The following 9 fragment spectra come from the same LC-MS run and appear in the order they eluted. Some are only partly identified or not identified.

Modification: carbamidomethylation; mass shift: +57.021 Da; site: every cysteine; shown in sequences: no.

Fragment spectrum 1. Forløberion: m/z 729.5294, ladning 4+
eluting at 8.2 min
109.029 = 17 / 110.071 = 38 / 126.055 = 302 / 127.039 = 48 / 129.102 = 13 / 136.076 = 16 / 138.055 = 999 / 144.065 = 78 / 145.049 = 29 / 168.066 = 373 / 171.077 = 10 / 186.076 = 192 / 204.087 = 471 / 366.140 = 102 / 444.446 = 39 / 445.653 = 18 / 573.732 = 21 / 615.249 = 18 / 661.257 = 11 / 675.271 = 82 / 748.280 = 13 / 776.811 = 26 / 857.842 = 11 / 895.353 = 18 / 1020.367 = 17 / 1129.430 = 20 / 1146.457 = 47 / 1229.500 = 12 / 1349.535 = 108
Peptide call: HNFSHCCGK carrying about 1769 Da of N-glycan of unsettled composition
Confidence: 90%
Assigned peaks:
109.029 = 17 (?) / 110.071 = 38 (imm(H)) / 126.055 = 302 (?) / 127.039 = 48 (?) / 129.102 = 13 (y1-H2O) / 136.076 = 16 (?) / 138.055 = 999 (HexNAc fragment oxonium) / 144.065 = 78 (HexNAc fragment oxonium) / 145.049 = 29 (?) / 168.066 = 373 (HexNAc-2H2O oxonium) / 171.077 = 10 (?) / 186.076 = 192 (HexNAc-H2O oxonium) / 204.087 = 471 (HexNAc oxonium) / 366.140 = 102 (HexHexNAc oxonium) / 444.446 = 39 (?) / 445.653 = 18 (?) / 573.732 = 21 (Y0++) / 615.249 = 18 (?) / 661.257 = 11 (y5) / 675.271 = 82 (Y1++) / 748.280 = 13 (y6) / 776.811 = 26 (Y2++) / 857.842 = 11 (Y3++) / 895.353 = 18 (y7) / 1020.367 = 17 (?) / 1129.430 = 20 (?) / 1146.457 = 47 (Y0) / 1229.500 = 12 (?) / 1349.535 = 108 (Y1)

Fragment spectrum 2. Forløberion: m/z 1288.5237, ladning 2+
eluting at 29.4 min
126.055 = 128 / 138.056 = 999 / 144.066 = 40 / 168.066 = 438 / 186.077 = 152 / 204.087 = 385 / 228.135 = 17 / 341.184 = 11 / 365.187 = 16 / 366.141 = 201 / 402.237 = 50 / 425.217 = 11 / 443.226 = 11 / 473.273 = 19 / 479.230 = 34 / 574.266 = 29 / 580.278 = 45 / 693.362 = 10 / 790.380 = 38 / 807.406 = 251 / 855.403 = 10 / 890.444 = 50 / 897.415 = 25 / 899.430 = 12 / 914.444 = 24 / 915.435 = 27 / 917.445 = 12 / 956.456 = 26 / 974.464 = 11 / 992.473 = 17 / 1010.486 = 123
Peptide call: NLTNMSK with an N-glycan of about 1769 Da, composition not settled
Confidence: 90%
Assigned peaks:
126.055 = 128 (?) / 138.056 = 999 (HexNAc fragment oxonium) / 144.066 = 40 (HexNAc fragment oxonium) / 168.066 = 438 (HexNAc-2H2O oxonium) / 186.077 = 152 (HexNAc-H2O oxonium) / 204.087 = 385 (HexNAc oxonium) / 228.135 = 17 (b2) / 341.184 = 11 (?) / 365.187 = 16 (y3) / 366.141 = 201 (HexHexNAc oxonium) / 402.237 = 50 (?) / 425.217 = 11 (b4-H2O) / 443.226 = 11 (b4) / 473.273 = 19 (?) / 479.230 = 34 (y4) / 574.266 = 29 (b5) / 580.278 = 45 (y5) / 693.362 = 10 (y6) / 790.380 = 38 (?) / 807.406 = 251 (Y0) / 855.403 = 10 (?) / 890.444 = 50 (?) / 897.415 = 25 (?) / 899.430 = 12 (?) / 914.444 = 24 (?) / 915.435 = 27 (?) / 917.445 = 12 (?) / 956.456 = 26 (?) / 974.464 = 11 (?) / 992.473 = 17 (?) / 1010.486 = 123 (Y1)

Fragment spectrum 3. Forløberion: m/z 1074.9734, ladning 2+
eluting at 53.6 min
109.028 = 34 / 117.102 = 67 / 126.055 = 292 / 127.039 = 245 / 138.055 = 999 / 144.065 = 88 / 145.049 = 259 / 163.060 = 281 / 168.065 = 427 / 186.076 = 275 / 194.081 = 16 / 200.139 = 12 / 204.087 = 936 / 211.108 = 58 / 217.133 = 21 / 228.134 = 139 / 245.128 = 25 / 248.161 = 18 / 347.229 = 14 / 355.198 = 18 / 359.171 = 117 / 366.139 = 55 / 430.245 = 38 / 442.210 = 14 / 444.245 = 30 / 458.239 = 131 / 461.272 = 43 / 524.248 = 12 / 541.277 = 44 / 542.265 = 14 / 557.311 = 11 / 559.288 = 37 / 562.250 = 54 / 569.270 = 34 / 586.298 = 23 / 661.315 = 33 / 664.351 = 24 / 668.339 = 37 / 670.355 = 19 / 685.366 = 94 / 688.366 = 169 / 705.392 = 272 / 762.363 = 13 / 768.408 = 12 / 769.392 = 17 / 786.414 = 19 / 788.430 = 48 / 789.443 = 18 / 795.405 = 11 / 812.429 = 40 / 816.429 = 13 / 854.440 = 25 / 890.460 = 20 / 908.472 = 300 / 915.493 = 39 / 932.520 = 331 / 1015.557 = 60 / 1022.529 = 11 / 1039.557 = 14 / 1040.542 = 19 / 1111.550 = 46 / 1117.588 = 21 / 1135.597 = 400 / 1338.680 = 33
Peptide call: VQPFN[Glycan:HexNAc2Hex5]VTK
Confidence: 90%
Intensity explained: 69%
Species: Mus musculus
Assigned peaks:
109.028 = 34 (?) / 117.102 = 67 (?) / 126.055 = 292 (?) / 127.039 = 245 (?) / 138.055 = 999 (HexNAc fragment oxonium) / 144.065 = 88 (HexNAc fragment oxonium) / 145.049 = 259 (?) / 163.060 = 281 (?) / 168.065 = 427 (HexNAc-2H2O oxonium) / 186.076 = 275 (HexNAc-H2O oxonium) / 194.081 = 16 (?) / 200.139 = 12 (a2) / 204.087 = 936 (HexNAc oxonium) / 211.108 = 58 (b2-NH3) / 217.133 = 21 (internal PF-CO) / 228.134 = 139 (b2) / 245.128 = 25 (internal PF) / 248.161 = 18 (y2) / 347.229 = 14 (y3) / 355.198 = 18 (?) / 359.171 = 117 (internal PFN) / 366.139 = 55 (HexHexNAc oxonium) / 430.245 = 38 (?) / 442.210 = 14 (?) / 444.245 = 30 (y4-NH3) / 458.239 = 131 (internal PFNV) / 461.272 = 43 (y4) / 524.248 = 12 (?) / 541.277 = 44 (?) / 542.265 = 14 (?) / 557.311 = 11 (?) / 559.288 = 37 (internal PFNVT) / 562.250 = 54 (?) / 569.270 = 34 (b5-NH3) / 586.298 = 23 (b5) / 661.315 = 33 (?) / 664.351 = 24 (?) / 668.339 = 37 (b6-NH3) / 670.355 = 19 (?) / 685.366 = 94 (b6) / 688.366 = 169 (y6-NH3) / 705.392 = 272 (y6) / 762.363 = 13 (?) / 768.408 = 12 (b7-H2O) / 769.392 = 17 (b7-NH3) / 786.414 = 19 (b7) / 788.430 = 48 (?) / 789.443 = 18 (?) / 795.405 = 11 (?) / 812.429 = 40 (?) / 816.429 = 13 (y7-NH3) / 854.440 = 25 (?) / 890.460 = 20 (?) / 908.472 = 300 (?) / 915.493 = 39 (?) / 932.520 = 331 (Y0) / 1015.557 = 60 (?) / 1022.529 = 11 (?) / 1039.557 = 14 (?) / 1040.542 = 19 (?) / 1111.550 = 46 (?) / 1117.588 = 21 (?) / 1135.597 = 400 (Y1) / 1338.680 = 33 (Y2)

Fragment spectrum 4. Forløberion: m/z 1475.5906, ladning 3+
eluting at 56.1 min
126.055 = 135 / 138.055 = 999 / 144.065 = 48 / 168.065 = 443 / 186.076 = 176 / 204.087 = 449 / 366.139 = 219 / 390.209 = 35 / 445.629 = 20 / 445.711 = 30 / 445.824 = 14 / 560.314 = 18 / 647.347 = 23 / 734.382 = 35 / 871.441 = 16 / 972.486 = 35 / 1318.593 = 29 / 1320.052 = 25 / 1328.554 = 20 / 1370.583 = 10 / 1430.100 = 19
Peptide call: TSICDSDANCTLGSSDTHSSGIGTGR with an N-glycan of about 1769 Da, composition not settled
Confidence: 90%
Assigned peaks:
126.055 = 135 (?) / 138.055 = 999 (HexNAc fragment oxonium) / 144.065 = 48 (HexNAc fragment oxonium) / 168.065 = 443 (HexNAc-2H2O oxonium) / 186.076 = 176 (HexNAc-H2O oxonium) / 204.087 = 449 (HexNAc oxonium) / 366.139 = 219 (HexHexNAc oxonium) / 390.209 = 35 (y4) / 445.629 = 20 (?) / 445.711 = 30 (?) / 445.824 = 14 (?) / 560.314 = 18 (y6) / 647.347 = 23 (y7) / 734.382 = 35 (y8) / 871.441 = 16 (y9) / 972.486 = 35 (y10) / 1318.593 = 29 (y14) / 1320.052 = 25 (?) / 1328.554 = 20 (Y0++) / 1370.583 = 10 (?) / 1430.100 = 19 (Y1++)

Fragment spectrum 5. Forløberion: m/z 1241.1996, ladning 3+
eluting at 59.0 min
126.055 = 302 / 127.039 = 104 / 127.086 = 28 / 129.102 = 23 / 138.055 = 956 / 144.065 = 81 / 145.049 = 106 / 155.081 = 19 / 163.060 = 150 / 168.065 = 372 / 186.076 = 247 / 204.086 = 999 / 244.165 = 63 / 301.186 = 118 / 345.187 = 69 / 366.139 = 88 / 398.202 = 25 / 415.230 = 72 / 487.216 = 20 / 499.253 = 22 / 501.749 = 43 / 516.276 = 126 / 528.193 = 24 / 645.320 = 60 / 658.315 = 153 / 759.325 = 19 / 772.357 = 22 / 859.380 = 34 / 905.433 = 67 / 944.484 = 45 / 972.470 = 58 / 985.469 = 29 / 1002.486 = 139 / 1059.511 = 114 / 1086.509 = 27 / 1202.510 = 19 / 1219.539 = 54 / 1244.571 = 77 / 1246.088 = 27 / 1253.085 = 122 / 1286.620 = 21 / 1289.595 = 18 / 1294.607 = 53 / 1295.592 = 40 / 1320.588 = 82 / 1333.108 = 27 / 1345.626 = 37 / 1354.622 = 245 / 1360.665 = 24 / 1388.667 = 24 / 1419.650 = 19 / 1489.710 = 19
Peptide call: TSRPTDNSIN[Glycan:HexNAc2Hex5]VTCGPPYETNGPK
Confidence: 90%
Intensity explained: 82%
Assigned peaks:
126.055 = 302 (?) / 127.039 = 104 (?) / 127.086 = 28 (internal GP-CO) / 129.102 = 23 (y1-H2O) / 138.055 = 956 (HexNAc fragment oxonium) / 144.065 = 81 (HexNAc fragment oxonium) / 145.049 = 106 (?) / 155.081 = 19 (internal GP) / 163.060 = 150 (?) / 168.065 = 372 (HexNAc-2H2O oxonium) / 186.076 = 247 (HexNAc-H2O oxonium) / 204.086 = 999 (HexNAc oxonium) / 244.165 = 63 (y2) / 301.186 = 118 (y3) / 345.187 = 69 (b3) / 366.139 = 88 (HexHexNAc oxonium) / 398.202 = 25 (y4-NH3) / 415.230 = 72 (y4) / 487.216 = 20 (internal PPYE) / 499.253 = 22 (y5-NH3) / 501.749 = 43 (y9++) / 516.276 = 126 (y5) / 528.193 = 24 (Hex2HexNAc oxonium) / 645.320 = 60 (y6) / 658.315 = 153 (b6) / 759.325 = 19 (?) / 772.357 = 22 (b7) / 859.380 = 34 (b8) / 905.433 = 67 (y8) / 944.484 = 45 (a9) / 972.470 = 58 (b9) / 985.469 = 29 (y9-NH3) / 1002.486 = 139 (y9) / 1059.511 = 114 (y10) / 1086.509 = 27 (b10) / 1202.510 = 19 (y11-NH3) / 1219.539 = 54 (y11) / 1244.571 = 77 (?) / 1246.088 = 27 (?) / 1253.085 = 122 (Y0++) / 1286.620 = 21 (b12) / 1289.595 = 18 (?) / 1294.607 = 53 (?) / 1295.592 = 40 (?) / 1320.588 = 82 (y12) / 1333.108 = 27 (?) / 1345.626 = 37 (?) / 1354.622 = 245 (Y1++) / 1360.665 = 24 (?) / 1388.667 = 24 (?) / 1419.650 = 19 (y13) / 1489.710 = 19 (?)

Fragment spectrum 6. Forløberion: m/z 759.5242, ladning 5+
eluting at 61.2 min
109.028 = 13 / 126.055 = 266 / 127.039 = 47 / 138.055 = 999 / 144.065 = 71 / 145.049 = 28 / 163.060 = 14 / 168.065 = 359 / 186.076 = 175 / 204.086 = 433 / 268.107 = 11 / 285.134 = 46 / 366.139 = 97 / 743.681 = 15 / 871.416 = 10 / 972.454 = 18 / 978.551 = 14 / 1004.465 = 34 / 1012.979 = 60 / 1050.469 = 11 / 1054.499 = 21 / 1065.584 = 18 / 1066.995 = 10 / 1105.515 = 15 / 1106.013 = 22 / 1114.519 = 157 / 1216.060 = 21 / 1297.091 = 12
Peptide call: FHCYTNHSGALTWFRK with an N-glycan of about 1769 Da, composition not settled
Confidence: 90%
Assigned peaks:
109.028 = 13 (?) / 126.055 = 266 (?) / 127.039 = 47 (?) / 138.055 = 999 (HexNAc fragment oxonium) / 144.065 = 71 (HexNAc fragment oxonium) / 145.049 = 28 (?) / 163.060 = 14 (?) / 168.065 = 359 (HexNAc-2H2O oxonium) / 186.076 = 175 (HexNAc-H2O oxonium) / 204.086 = 433 (HexNAc oxonium) / 268.107 = 11 (?) / 285.134 = 46 (b2) / 366.139 = 97 (HexHexNAc oxonium) / 743.681 = 15 (?) / 871.416 = 10 (?) / 972.454 = 18 (?) / 978.551 = 14 (y8) / 1004.465 = 34 (?) / 1012.979 = 60 (Y0++) / 1050.469 = 11 (?) / 1054.499 = 21 (?) / 1065.584 = 18 (y9) / 1066.995 = 10 (?) / 1105.515 = 15 (?) / 1106.013 = 22 (?) / 1114.519 = 157 (Y1++) / 1216.060 = 21 (Y2++) / 1297.091 = 12 (Y3++)

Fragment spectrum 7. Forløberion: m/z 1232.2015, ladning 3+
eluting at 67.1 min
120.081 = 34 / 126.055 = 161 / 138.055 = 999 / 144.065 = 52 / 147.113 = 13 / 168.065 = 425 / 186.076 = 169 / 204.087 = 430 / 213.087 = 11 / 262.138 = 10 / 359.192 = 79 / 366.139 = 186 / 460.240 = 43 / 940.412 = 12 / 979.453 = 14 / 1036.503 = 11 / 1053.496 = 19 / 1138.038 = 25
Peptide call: GLFPDGSHELSGN[Glycan:HexNAc4Hex5]TSITPDK
Confidence: 90%
Intensity explained: 94%
Species: Mus musculus
Assigned peaks:
120.081 = 34 (imm(F)) / 126.055 = 161 (?) / 138.055 = 999 (HexNAc fragment oxonium) / 144.065 = 52 (HexNAc fragment oxonium) / 147.113 = 13 (y1) / 168.065 = 425 (HexNAc-2H2O oxonium) / 186.076 = 169 (HexNAc-H2O oxonium) / 204.087 = 430 (HexNAc oxonium) / 213.087 = 11 (internal PD) / 262.138 = 10 (y2) / 359.192 = 79 (y3) / 366.139 = 186 (HexHexNAc oxonium) / 460.240 = 43 (y4) / 940.412 = 12 (b9) / 979.453 = 14 (?) / 1036.503 = 11 (Y0++) / 1053.496 = 19 (b10) / 1138.038 = 25 (Y1++)

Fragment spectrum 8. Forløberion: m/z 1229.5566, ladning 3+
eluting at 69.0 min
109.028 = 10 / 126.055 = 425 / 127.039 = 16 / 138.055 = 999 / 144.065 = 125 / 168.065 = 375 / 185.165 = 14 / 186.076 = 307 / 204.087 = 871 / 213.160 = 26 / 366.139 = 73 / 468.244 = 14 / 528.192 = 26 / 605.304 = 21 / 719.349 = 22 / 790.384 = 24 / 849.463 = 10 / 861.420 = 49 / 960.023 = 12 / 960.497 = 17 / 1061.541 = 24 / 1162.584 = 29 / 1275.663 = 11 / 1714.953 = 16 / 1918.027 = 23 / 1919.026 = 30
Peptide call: VLLNLTTVAANHGYTK carrying about 1972 Da of N-glycan of unsettled composition
Confidence: 90%
Assigned peaks:
109.028 = 10 (?) / 126.055 = 425 (?) / 127.039 = 16 (?) / 138.055 = 999 (HexNAc fragment oxonium) / 144.065 = 125 (HexNAc fragment oxonium) / 168.065 = 375 (HexNAc-2H2O oxonium) / 185.165 = 14 (a2) / 186.076 = 307 (HexNAc-H2O oxonium) / 204.087 = 871 (HexNAc oxonium) / 213.160 = 26 (b2) / 366.139 = 73 (HexHexNAc oxonium) / 468.244 = 14 (y4) / 528.192 = 26 (Hex2HexNAc oxonium) / 605.304 = 21 (y5) / 719.349 = 22 (y6) / 790.384 = 24 (y7) / 849.463 = 10 (?) / 861.420 = 49 (y8) / 960.023 = 12 (?) / 960.497 = 17 (y9) / 1061.541 = 24 (y10) / 1162.584 = 29 (y11) / 1275.663 = 11 (y12) / 1714.953 = 16 (Y0) / 1918.027 = 23 (Y1) / 1919.026 = 30 (Y1 13C)

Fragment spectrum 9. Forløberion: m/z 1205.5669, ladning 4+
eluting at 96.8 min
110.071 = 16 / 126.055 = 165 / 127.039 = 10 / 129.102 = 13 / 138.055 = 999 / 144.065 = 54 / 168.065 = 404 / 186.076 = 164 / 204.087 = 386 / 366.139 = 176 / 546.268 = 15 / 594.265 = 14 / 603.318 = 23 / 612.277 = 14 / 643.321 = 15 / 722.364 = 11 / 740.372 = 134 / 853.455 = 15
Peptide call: none found

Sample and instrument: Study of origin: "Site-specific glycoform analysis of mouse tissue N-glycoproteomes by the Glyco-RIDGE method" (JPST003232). The biological source of the sample is Mus musculus. Conditions of this sample: material: spleen. The digesting enzyme was trypsin. Acquisition instrument: LTQ Orbitrap Velos.